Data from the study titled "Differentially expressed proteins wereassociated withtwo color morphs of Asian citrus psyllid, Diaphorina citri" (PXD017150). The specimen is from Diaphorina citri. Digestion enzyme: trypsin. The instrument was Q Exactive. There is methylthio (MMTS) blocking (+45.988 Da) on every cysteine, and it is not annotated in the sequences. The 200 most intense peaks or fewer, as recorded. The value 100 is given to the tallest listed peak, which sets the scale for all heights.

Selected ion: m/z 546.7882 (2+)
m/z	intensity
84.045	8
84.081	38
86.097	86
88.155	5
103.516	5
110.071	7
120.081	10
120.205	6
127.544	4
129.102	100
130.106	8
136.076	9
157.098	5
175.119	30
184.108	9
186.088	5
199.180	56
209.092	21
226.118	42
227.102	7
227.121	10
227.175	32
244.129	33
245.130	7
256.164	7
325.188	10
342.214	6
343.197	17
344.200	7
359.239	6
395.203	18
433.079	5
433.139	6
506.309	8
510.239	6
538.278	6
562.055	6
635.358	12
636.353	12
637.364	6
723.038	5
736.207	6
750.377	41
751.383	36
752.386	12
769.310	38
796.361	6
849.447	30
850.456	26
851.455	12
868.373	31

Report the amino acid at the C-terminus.
That is arginine (R).

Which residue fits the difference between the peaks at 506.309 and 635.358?
The gap equals 129.049 and corresponds to glutamate (E), which has a residue mass of 129.043.

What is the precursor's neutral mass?
First m/z − 1.00728, then × 2: 1091.562 Da.

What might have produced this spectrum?
- DKVDEFALR 99%

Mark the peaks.
84.045 → immonium E-H2O
84.081 → immonium K-NH3
86.097 → immonium L/I
120.081 → immonium F
175.119 → y(1)
226.118 → b(2)-H2O
227.102 → b(2)-NH3
227.121 → b(2)-H2O iso1
244.129 → b(2)
245.130 → b(2) iso1
325.188 → b(3)-H2O
342.214 → y(3)-NH3
343.197 → b(3)
344.200 → b(3) iso1
359.239 → y(3)
506.309 → y(4)
538.278 → parent-NH3++
635.358 → y(5)
750.377 → y(6)
751.383 → y(6) iso1
752.386 → y(6) iso2
849.447 → y(7)
850.456 → y(7) iso1
851.455 → y(7) iso2

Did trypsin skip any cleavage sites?
Uncut after K2; total 1.

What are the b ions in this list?
b2 and b3.

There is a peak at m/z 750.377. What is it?
The signal at m/z 750.377 is annotated y(6): the last 6 residues (DEFALR), charge 1+.

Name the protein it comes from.
3-ketoacyl-CoA thiolase, mitochondrial isoform X1 (LOC103514425, A0A1S3DBF4), residues 179 to 187.